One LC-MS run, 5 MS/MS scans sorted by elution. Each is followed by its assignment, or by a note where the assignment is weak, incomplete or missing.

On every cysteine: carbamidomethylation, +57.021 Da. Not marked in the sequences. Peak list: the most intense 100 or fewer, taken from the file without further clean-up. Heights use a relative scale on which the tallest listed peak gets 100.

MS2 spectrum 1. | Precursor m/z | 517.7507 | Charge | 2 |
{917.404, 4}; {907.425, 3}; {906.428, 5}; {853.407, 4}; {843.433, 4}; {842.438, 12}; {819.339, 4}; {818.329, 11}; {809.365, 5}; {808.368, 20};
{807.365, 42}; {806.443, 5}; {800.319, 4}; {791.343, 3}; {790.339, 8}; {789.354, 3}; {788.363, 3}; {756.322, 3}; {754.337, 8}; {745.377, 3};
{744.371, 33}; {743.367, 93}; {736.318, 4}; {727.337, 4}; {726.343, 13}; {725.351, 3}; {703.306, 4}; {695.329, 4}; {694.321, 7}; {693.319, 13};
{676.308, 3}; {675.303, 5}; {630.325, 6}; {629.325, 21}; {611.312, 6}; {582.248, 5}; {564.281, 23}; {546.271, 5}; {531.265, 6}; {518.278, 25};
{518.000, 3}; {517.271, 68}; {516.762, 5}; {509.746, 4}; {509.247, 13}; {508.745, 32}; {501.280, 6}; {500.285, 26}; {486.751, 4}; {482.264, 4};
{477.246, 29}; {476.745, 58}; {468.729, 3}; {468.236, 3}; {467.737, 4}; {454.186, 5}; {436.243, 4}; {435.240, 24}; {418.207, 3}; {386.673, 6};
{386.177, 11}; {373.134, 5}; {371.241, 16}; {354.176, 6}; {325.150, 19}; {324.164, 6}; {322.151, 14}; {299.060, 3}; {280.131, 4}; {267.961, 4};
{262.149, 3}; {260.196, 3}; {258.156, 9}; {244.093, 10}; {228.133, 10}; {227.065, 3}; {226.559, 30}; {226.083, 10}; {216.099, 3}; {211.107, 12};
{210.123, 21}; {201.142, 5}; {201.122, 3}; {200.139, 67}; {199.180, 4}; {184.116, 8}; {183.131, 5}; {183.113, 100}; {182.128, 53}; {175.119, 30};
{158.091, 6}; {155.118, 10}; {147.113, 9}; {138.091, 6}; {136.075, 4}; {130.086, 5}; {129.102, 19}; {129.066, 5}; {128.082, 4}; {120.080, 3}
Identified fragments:
mz,ion
158.09,y1-NH3
175.12,y1
200.14,a2
201.14,a2 M+1
210.12,b2-H2O
211.11,b2-NH3
228.13,b2
258.16,y2-CH4SO
322.15,y2
324.16,b3-H2O
325.15,b3-NH3
371.24,y3-CH4SO
373.13,internal NEE
418.21,y3-NH3
435.24,y3
436.24,y3 M+1
454.19,b4-NH3
508.75,prec-H2O²⁺
509.25,prec-H2O²⁺ M+1
509.75,prec-H2O²⁺ M+2
546.27,y4-H2O
564.28,y4
582.25,b5-H2O
629.33,y5-CH4SO
630.33,y5-CH4SO M+1
675.30,y5-H2O
676.31,y5-H2O M+1
693.32,y5
694.32,y5 M+1
695.33,y5 M+2
743.37,y6-CH4SO
744.37,y6-CH4SO M+1
745.38,y6-CH4SO M+2
789.35,y6-H2O
790.34,y6-NH3
791.34,y6-NH3 M+1
807.37,y6
808.37,y6 M+1
809.37,y6 M+2
842.44,y7-CH4SO
906.43,y7
907.43,y7 M+1
Top candidate: QVNEELM(+15.99)R (almost certain)
Observed mass: 1033.487 Da
Cleavage: one end was not made by the enzyme

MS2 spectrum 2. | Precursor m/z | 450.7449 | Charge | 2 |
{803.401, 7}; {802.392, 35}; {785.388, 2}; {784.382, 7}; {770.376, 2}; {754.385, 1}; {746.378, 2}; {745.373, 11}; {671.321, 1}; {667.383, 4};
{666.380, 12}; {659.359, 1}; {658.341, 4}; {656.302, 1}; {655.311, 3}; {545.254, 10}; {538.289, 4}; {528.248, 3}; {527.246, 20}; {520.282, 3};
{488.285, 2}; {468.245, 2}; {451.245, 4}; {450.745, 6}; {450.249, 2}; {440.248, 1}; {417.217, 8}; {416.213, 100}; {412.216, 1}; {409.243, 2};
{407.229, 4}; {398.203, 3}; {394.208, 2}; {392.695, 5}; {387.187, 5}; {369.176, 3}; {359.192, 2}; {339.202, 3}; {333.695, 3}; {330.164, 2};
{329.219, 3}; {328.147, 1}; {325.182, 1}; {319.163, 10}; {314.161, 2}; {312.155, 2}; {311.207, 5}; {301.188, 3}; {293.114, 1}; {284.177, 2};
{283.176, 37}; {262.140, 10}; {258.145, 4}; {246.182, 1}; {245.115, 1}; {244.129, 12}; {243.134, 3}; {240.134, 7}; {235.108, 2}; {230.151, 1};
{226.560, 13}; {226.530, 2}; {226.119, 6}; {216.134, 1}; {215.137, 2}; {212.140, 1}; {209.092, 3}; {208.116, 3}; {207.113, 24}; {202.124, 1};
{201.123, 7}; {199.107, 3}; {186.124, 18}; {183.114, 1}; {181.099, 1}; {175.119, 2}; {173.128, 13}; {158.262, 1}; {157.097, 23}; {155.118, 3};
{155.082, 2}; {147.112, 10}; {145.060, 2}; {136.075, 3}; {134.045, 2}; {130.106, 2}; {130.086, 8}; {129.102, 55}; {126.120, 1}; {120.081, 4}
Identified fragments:
mz,ion
120.08,immonium F
129.10,y1-H2O
130.09,y1-NH3
130.11,y1-H2O M+1
136.08,immonium Y
147.11,y1
207.11,a2
208.12,a2 M+1
235.11,b2
246.18,y2
325.18,y5-NH3²⁺
333.70,y5²⁺
369.18,b6-NH3²⁺
407.23,y6²⁺
409.24,y3
450.75,prec²⁺
451.25,prec²⁺ M+1
520.28,y4-H2O
538.29,y4
655.31,b5
666.38,y5
667.38,y5 M+1
754.39,b6
Top candidate: SFKEYVK (highly likely)
Observed mass: 899.475 Da
Cleavage: one end was not made by the enzyme

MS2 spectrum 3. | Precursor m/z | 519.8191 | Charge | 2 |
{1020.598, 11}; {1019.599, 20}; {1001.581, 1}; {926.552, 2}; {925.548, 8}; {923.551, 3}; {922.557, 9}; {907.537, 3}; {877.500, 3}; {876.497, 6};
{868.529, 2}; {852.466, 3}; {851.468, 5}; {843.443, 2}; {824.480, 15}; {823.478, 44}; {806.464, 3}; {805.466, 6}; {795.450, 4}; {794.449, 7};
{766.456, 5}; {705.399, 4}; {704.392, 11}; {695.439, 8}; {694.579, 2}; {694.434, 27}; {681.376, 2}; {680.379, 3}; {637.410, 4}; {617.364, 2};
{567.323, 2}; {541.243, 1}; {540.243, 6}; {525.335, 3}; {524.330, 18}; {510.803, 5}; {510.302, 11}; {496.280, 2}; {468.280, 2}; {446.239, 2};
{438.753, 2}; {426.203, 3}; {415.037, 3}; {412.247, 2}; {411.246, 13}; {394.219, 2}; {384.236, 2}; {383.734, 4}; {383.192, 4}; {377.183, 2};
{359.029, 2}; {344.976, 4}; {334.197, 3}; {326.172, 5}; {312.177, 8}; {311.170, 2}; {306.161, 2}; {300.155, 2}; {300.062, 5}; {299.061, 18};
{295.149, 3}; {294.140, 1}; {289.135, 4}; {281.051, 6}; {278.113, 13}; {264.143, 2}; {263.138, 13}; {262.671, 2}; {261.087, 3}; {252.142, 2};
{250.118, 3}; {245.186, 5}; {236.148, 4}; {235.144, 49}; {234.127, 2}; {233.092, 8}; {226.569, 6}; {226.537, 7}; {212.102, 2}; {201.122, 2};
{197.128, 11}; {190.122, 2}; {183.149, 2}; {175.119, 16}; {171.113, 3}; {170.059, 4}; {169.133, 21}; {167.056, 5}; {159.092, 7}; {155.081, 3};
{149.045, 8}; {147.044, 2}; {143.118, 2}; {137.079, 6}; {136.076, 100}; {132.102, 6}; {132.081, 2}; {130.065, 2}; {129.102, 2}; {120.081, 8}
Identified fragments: nothing assigned
Top candidate: no reliable match
Observed mass: 1037.624 Da

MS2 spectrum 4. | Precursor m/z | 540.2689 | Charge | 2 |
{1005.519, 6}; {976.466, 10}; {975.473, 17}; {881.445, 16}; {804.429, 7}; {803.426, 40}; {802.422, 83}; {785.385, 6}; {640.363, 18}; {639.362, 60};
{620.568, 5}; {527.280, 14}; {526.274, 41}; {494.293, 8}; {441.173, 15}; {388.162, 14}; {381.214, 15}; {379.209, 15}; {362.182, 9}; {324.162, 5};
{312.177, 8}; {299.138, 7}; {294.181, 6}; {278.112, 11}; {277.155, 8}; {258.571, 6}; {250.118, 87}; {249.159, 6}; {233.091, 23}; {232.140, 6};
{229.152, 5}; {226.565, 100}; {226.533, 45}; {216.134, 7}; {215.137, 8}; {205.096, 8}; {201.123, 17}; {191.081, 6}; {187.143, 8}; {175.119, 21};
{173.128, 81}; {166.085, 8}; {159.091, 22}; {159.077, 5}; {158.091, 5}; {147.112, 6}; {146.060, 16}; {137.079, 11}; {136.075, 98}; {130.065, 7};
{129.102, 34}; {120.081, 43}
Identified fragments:
mz,ion
120.08,immonium F
136.08,immonium Y
137.08,immonium Y M+1
158.09,y1-NH3
175.12,y1
205.10,internal FG
232.14,y2
249.16,internal YL-CO
250.12,a2
277.16,internal YL
278.11,b2
362.18,y3-NH3
379.21,y3
441.17,b3
526.27,y4
527.28,y4 M+1
639.36,y5
640.36,y5 M+1
785.39,y6-NH3
802.42,y6
803.43,y6 M+1
804.43,y6 M+2
Top candidate: NYYLFFGR (almost certain)
Observed mass: 1078.523 Da
Cleavage: one end was not made by the enzyme

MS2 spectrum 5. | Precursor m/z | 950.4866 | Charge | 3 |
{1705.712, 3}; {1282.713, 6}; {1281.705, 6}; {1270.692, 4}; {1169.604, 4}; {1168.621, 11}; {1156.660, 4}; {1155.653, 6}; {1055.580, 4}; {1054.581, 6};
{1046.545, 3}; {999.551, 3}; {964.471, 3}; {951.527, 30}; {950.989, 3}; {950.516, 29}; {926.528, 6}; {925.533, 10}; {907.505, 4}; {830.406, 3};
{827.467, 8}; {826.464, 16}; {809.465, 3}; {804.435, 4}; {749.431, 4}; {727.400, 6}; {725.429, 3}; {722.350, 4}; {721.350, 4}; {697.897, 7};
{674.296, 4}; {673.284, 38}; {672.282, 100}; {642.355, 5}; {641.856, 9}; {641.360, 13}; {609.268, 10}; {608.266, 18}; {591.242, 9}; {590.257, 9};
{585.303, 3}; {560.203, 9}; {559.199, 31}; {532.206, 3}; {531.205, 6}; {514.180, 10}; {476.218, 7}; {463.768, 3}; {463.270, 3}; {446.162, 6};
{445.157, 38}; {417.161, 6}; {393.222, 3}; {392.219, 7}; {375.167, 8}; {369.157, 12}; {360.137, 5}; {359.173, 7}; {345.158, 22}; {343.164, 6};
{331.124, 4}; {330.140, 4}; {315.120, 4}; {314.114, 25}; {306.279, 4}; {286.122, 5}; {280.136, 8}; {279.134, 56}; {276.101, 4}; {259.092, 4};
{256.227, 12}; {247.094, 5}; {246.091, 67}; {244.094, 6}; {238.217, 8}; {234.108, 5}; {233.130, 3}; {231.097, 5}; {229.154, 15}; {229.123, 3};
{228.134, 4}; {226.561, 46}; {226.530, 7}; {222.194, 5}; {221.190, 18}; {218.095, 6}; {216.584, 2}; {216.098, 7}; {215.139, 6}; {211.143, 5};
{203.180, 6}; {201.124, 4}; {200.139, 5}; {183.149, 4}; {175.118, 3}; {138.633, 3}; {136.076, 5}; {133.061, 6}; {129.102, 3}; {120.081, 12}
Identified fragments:
mz,ion
120.08,immonium F
133.06,y1
136.08,immonium Y
216.10,y2-H2O
234.11,y2
330.14,y3-H2O
331.12,y3-NH3
590.26,y5-H2O
591.24,y5-NH3
608.27,y5
609.27,y5 M+1
721.35,y6
727.40,b8
826.46,b9
827.47,b9 M+1
925.53,b10
1054.58,b11
1055.58,b11 M+1
1168.62,b12
1281.71,b13
1282.71,b13 M+1
Top candidate: TPLSGASIVVENLLTEEVFELPYNTN (highly likely)
Observed mass: 2848.438 Da
Cleavage: one end was not made by the enzyme

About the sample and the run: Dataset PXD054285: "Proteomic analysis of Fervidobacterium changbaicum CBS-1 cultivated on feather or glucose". Sample species: Fervidobacterium changbaicum. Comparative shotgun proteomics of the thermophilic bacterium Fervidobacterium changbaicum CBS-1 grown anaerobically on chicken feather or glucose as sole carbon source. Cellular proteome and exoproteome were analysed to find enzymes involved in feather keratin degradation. Sample details: strain: CBS-1; genome: CP026721. The digest was prepared with trypsin. Instrument used: Orbitrap Exploris 480.